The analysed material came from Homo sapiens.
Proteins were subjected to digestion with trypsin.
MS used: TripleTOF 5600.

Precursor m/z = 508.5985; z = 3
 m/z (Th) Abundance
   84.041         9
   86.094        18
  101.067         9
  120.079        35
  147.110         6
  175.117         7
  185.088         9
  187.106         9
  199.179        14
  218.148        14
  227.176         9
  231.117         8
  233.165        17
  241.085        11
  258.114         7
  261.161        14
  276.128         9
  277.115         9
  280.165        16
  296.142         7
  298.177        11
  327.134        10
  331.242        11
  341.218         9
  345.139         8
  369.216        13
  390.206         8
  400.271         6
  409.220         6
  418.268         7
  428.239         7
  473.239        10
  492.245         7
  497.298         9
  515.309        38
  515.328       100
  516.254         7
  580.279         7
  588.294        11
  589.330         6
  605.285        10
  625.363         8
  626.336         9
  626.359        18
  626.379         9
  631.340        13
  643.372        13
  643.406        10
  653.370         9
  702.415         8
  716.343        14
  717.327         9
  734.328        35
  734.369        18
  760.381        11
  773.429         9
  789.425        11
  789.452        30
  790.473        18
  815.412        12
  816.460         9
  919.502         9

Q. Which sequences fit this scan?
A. FLESQEFQPSIAK
Probability: 99%

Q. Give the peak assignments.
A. 147.110 y1, 218.148 y2, 418.268 y4, 515.328 y5, 643.372 y6, 919.502 y8, 261.161 b2, 390.206 b3, 605.285 b5, 734.328 b6, 625.363 y6-H2O, 626.359 y6-NH3, 773.429 y7-NH3, 233.165 a2, 280.165 int PSI-H2O, 298.177 int PSI, 345.139 int ESQ, 369.216 int PSIA, 86.094 imm L/I, 120.079 imm F

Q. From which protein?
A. Serine/threonine-protein phosphatase 2A 56 kDa regulatory subunit epsilon isoform (PPP2R5E, Q16537), residues 161 to 173.

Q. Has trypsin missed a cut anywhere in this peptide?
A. There are none.